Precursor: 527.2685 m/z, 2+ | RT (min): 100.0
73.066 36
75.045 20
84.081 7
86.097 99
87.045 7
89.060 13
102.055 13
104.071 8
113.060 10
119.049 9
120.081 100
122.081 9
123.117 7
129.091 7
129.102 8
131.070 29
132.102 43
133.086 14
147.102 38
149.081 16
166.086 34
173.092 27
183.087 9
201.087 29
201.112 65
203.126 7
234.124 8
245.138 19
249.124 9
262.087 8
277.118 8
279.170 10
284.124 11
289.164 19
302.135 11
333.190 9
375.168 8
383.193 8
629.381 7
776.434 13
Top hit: AETVLM[Oxidation]NFL, 99%
Modifications: oxidation on M6
Molecular formula: C47H76N10O15S
Intensity explained: 45%
Protein: Cytoplasmic tRNA 2-thiolation protein 1 (CTU1, Q7Z7A3)
Protein positions: 177-185
Organism: Homo sapiens
Observed mass: 1052.522 Da
Residues whose order the peaks leave open: A1-E2, V4-N7
Peak identities: 86.10 [immonium L/I] | 102.06 [immonium E] | 120.08 [immonium F] | 132.10 [y1] | 173.09 [a2] | 201.09 [b2] | 262.09 [internal M[Oxidation]N] | 279.17 [y2] | 284.12 [b3-H2O] | 302.14 [b3] | 375.17 [internal LM[Oxidation]N] | 383.19 [b4-H2O]

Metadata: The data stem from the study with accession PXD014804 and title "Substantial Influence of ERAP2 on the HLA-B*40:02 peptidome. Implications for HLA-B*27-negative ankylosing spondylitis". Sampled organism(s): Homo sapiens. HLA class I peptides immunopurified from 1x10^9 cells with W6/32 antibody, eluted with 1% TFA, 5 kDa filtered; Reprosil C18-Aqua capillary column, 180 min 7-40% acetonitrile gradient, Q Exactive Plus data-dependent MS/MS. Experimental condition: strain: HMy2.C1R transfected with HLA-B*40:02; material: B lymphoblastoid cells; extract: HLA class I-bound peptides (W6/32 immunoaffinity, acid elution). Prep note: protease digestion skipped. Tandem mass spectra were obtained by HCD.